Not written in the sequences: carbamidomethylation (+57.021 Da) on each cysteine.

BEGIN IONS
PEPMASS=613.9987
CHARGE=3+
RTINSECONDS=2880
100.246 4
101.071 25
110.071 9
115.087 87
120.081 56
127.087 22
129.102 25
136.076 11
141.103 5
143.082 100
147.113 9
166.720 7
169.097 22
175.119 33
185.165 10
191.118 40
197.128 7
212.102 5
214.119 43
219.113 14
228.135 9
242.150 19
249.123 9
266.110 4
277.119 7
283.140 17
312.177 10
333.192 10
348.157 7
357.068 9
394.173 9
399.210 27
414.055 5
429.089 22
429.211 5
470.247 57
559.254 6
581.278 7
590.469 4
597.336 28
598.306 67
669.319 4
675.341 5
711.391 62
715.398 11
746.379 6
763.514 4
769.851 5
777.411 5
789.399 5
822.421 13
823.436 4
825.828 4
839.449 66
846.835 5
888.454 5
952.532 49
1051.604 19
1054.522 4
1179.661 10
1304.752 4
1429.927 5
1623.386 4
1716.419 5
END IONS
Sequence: AAAFEK[Carbamyl]QVLQLQASHR
Conf.: uncertain
Also possible: [Carbamyl]-AAAFEKQVLQLQASHR, uncertain
Same sequence; the site is what is uncertain.
Source protein: Ribosome-binding protein 1 (RRBP1, Q9P2E9)
Organism: Homo sapiens
Observed mass: 1838.974 Da
Peak annotations for the first candidate: b2 (143.082) | a2 (115.087) | y5 (598.306) | y7 (839.449) | y6 (711.391) | y4 (470.247) | Imm-F (120.081) | y8 (952.532) | b3 (214.119) | int AF-CO (191.118) | y1 (175.119) | y3 (399.210) | Imm-Q (101.071) | y9 (1051.604) | int LQ (242.150) | int AF (219.113) | y7-NH3 (822.421) | y2 (312.177) | y10 (1179.661) | Imm-H (110.071) | int QV (228.135) | int FE-CO (249.123) | int AFE (348.157) | y5-NH3 (581.278) | int FE (277.119) | int EK[Carbamyl]Q (429.211) | b8 (888.454)

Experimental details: The sample under study is from Homo sapiens. Proteolysis: trypsin. Ions fragmented via HCD.